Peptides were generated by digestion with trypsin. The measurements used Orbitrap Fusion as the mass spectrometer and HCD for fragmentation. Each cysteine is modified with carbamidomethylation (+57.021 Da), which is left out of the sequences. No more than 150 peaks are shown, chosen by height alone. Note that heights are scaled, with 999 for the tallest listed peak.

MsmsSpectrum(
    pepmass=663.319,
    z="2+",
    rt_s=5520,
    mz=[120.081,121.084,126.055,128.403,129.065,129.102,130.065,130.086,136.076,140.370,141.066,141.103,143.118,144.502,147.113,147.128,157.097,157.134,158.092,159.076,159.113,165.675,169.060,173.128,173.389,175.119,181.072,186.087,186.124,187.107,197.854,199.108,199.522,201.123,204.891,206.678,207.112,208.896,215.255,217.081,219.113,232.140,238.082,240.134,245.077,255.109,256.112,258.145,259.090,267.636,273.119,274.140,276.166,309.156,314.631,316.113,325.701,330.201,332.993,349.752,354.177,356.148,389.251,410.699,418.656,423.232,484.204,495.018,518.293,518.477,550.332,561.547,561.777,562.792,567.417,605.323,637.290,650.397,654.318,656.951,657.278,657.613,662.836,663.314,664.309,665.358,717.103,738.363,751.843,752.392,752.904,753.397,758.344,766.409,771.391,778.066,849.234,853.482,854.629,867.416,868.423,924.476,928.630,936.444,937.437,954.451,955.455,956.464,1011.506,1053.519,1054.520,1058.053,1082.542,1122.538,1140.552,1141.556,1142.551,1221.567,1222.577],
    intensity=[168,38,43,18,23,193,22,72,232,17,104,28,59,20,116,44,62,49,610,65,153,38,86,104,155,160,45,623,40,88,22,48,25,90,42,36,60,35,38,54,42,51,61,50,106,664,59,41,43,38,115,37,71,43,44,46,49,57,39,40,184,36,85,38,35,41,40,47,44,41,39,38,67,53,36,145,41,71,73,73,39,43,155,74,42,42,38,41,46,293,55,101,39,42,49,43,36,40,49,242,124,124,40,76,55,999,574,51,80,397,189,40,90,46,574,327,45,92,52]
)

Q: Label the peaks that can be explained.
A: 175.119 y_1+ +R, 276.166 y_2+ +T, 389.251 y_3+ +L, 518.293 y_4+ +E, 605.323 y_5+ +S, 752.392 y_6+ +F, 867.416 y_7+ +D, 954.451 y_8+ +S, 1053.519 y_9+ +V, 1140.552 y_10+ +S, 186.087 b_2+ +NA, 273.119 b_3+ +S, 936.444 y_8-H2O+, 1122.538 y_10-H2O+, 561.777 y_10-H2O++, 169.060 b_2-NH3+, 255.109 b_3-H2O+, 354.177 b_4-H2O+, 158.092 a_2+, 654.318 p-H2O++, 141.066 int(AS-H2O), 159.076 int(AS), 159.113 int(SV-CO), 187.107 int(SV), 217.081 int(SE), 240.134 int(ASV-H2O), 258.145 int(ASV), 274.140 int(SVS), 120.081 immonium F, 121.084 immonium F isotope, 256.112 b_3-H2O+ isotope, 753.397 y_6+ isotope, 868.423 y_7+ isotope, 955.455 y_8+ isotope, 956.464 y_8+ 2nd isotope, 1054.520 y_9+ isotope, 1141.556 y_10+ isotope, 1142.551 y_10+ 2nd isotope

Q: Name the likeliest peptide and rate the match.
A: NASVSDFSELTR [99%]